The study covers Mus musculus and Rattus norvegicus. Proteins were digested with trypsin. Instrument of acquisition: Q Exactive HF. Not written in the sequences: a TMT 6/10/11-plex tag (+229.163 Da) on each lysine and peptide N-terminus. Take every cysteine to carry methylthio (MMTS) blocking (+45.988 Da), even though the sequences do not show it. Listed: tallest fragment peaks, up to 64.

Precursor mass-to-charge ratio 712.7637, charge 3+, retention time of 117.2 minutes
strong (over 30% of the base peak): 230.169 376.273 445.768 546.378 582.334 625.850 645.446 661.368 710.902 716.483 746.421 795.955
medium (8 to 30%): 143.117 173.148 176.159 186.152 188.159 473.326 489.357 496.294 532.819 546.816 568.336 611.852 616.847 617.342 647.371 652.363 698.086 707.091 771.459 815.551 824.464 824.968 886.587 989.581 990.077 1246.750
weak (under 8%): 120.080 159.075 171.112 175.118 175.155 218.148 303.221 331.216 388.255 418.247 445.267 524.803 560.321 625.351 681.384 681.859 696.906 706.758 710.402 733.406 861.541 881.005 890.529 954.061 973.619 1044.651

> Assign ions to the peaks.
mz,ion
376.273,y1+ +K
489.357,y2+ +L
546.378,y3+ +G
645.446,y4+ +V
716.483,y5+ +A
815.551,y6+ +V
886.587,y7+ +A
973.619,y8+ +S
1044.651,y9+ +A
1246.750,y11+ +TT
331.216,b1+ +T
418.247,b2+ +S
388.255,b3++ +K
890.529,b4+ +D
445.768,b4++
496.294,b5++ +T
546.816,b6++ +T
582.334,b7++ +A
625.850,b8++ +S
661.368,b9++ +A
710.902,b10++ +V
746.421,b11++ +A
795.955,b12++ +V
824.464,b13++ +G
881.005,b14++ +L
616.847,b8-H2O++
617.342,b8-NH3++
652.363,b9-H2O++
303.221,a1+
706.758,prec-H2O+++
707.091,prec-NH3+++
143.117,internal AV-CO
159.075,internal AS
171.112,internal AV
560.321,internal SKD
230.169,whole tag
824.968,b13++ isotope

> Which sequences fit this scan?
1. TSKDTTASAVAVGLK | 0.99